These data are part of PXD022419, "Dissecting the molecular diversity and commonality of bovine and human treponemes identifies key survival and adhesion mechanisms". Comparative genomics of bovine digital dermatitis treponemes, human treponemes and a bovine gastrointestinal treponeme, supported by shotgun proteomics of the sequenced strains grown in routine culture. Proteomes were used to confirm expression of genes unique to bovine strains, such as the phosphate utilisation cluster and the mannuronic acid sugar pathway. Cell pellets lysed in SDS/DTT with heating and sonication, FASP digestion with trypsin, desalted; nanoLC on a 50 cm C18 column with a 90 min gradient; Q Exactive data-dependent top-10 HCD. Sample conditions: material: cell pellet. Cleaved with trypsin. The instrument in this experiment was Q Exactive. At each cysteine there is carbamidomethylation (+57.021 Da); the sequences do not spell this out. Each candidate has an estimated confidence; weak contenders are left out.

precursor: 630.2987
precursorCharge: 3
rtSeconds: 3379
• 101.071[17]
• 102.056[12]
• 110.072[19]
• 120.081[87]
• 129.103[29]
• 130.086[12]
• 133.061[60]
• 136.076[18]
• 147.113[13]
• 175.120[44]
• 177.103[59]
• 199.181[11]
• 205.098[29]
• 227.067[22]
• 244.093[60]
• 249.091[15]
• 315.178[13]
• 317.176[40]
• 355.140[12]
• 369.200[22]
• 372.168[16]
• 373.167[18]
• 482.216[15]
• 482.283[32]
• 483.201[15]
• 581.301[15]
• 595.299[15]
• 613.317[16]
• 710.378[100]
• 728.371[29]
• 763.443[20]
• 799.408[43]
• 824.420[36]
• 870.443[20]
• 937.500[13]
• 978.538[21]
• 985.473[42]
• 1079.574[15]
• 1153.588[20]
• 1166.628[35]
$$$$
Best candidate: DQMTM(ox)LSEINPMLGHR [60%]; DQM(ox)TMLSEINPMLGHR [35%]
The site of the modification is ambiguous.
Neutral mass: 1887.874 Da
Annotation for the first candidate:
y6 710.378
b2 244.093
y1 175.120
y7 824.420
y4 482.283
y3 369.200
b2-NH3 227.067
y10 1153.588
imm. H 110.072
imm. Q 101.071
y5 613.317
y8 937.500
imm. E 102.056
Another precursor seems to contribute: GFADAAFATFSR, charge 2, m/z 630.81; its peaks: b2 205.098, y5 581.301, y6 728.371, y7 799.408, y8 870.443, y9 985.473